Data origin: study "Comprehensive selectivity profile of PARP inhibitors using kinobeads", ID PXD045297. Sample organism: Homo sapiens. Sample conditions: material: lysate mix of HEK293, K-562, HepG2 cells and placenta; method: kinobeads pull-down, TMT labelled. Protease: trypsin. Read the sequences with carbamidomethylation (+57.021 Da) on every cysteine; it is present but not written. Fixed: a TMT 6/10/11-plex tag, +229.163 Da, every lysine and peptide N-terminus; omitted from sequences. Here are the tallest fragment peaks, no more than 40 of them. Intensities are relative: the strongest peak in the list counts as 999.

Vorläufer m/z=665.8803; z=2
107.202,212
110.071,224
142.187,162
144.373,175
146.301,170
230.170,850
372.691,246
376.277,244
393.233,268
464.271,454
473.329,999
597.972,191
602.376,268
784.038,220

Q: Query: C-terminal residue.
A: Lysine (K).

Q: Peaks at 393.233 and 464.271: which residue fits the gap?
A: The distance between the peaks is 71.038, which fits the residue mass of alanine (A), 71.037.

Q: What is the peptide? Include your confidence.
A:
  YAHQEPK, probability 0.99

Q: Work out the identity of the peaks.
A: imm. H at 110.07, whole tag at 230.17, y1+ at 376.28, b1+ at 393.23, b2+ at 464.27, y2+ at 473.33, y3+ at 602.38

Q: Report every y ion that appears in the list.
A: y1, y2 and y3.

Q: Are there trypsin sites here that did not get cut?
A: None present.

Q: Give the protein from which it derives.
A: Ribosyldihydronicotinamide dehydrogenase [quinone] (NQO2, P16083), residues 10 to 16.